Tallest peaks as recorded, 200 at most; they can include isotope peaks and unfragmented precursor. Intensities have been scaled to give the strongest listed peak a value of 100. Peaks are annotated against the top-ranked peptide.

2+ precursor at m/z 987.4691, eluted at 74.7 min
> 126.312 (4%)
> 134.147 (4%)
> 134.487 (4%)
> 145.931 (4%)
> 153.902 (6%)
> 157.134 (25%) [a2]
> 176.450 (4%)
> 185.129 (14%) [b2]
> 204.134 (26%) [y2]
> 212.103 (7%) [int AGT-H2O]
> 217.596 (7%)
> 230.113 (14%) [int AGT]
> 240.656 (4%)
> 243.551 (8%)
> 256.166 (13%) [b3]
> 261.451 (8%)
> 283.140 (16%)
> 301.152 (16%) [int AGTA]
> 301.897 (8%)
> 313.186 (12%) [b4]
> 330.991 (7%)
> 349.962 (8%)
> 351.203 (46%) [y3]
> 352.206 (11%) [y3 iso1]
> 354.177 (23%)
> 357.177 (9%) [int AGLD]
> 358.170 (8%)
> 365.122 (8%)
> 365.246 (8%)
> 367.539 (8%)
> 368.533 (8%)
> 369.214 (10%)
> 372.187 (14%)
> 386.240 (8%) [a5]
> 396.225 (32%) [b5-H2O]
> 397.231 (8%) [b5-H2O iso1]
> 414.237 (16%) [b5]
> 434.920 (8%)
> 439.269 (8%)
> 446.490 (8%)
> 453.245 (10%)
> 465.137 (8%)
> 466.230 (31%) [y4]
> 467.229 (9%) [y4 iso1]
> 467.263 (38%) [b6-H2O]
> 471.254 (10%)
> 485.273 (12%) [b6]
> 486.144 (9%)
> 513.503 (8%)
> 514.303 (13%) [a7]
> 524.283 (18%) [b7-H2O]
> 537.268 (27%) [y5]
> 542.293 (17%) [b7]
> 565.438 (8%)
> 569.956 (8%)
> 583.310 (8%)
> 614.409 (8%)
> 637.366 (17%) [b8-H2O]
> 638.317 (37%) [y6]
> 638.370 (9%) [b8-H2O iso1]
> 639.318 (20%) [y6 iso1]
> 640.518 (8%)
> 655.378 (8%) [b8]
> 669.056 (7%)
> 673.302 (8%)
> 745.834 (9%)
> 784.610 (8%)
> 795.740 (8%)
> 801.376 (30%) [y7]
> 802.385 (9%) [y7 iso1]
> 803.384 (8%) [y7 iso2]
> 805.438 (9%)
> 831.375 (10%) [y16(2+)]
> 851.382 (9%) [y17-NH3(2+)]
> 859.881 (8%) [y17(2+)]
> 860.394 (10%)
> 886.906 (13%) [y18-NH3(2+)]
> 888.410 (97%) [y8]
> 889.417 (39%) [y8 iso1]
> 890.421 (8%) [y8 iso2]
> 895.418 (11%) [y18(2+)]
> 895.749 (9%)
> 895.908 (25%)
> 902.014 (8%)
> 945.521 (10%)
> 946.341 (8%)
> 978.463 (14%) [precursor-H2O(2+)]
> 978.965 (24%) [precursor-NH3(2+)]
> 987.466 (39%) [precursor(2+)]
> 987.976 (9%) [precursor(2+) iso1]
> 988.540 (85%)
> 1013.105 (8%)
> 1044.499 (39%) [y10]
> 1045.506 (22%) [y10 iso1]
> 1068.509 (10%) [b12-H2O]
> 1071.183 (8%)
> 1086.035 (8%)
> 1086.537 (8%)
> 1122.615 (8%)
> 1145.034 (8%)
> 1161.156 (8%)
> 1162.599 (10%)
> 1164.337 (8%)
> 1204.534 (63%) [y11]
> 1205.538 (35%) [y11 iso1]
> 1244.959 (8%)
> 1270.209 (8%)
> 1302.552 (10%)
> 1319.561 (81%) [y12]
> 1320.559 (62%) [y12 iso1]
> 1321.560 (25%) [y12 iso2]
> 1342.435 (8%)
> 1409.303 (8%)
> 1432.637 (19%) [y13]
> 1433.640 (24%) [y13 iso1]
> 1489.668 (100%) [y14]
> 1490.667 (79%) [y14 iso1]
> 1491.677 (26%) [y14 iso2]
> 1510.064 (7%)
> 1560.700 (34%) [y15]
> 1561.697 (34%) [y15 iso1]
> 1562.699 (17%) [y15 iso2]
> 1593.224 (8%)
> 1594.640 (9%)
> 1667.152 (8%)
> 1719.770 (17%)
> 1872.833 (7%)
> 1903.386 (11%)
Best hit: ALAGTAGLDC[+57.0215]GVSYTADFGK, confident
Chemical formula: C85H132N22O30S | Monoisotopic mass: 1972.9200 Da | Error: +1.8 ppm | Matched intensity: 69% | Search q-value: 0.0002 | Protein: Conserved domain protein (cbdbA1368, A0A916NZY3) | Observed mass: 1972.924 Da | Residues whose order the peaks leave open: A1-L2, G11-V12, G19-K20

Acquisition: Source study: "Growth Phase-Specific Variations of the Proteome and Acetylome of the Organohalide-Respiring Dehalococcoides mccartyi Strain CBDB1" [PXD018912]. Organism(s): Dehalococcoides mccartyi CBDB1. Experimental condition: strain: CBDB1; material: cells; medium: carbonate-buffered synthetic medium with acetate, hydrogen and 1,2,3-trichlorobenzene. Proteolysis was carried out with trypsin.